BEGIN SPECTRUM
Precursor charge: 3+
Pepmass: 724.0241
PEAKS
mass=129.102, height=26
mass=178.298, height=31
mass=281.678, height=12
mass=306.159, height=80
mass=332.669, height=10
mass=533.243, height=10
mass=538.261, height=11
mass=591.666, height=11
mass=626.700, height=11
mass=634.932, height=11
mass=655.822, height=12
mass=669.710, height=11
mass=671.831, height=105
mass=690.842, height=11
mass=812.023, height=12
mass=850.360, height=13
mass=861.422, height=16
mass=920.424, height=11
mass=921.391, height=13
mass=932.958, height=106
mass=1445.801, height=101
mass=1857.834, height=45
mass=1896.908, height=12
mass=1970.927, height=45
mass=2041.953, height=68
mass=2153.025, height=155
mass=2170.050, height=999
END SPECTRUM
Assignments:
m/z 306.159: y2
m/z 861.422: y7
m/z 1857.834: y15
m/z 1970.927: y16
m/z 2041.953: y17
m/z 690.842: b12 2+
m/z 932.958: b16 2+
m/z 920.424: y15-H2O 2+
m/z 2170.050: prec
Best hit: KALEEETKNHEAQIQDMR [90%]
Theoretical neutral mass: 2169.0484 Da | Error: +0.9 ppm | Intensity explained: 71% | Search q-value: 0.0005 | Protein match: Myosin-10 (MYH10, P35580)

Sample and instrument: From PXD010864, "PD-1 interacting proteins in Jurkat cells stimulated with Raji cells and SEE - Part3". This sample is of Homo sapiens origin. Sample details: strain: Jurkat T cells with Raji B cells; material: cell lysate; extract: Strep-Tactin affinity purification of PD-1 complexes. Proteins were digested with trypsin. MS used: Orbitrap Fusion Lumos. Fragment m/z values are singly charged equivalents where a charge could be assigned, and as recorded otherwise.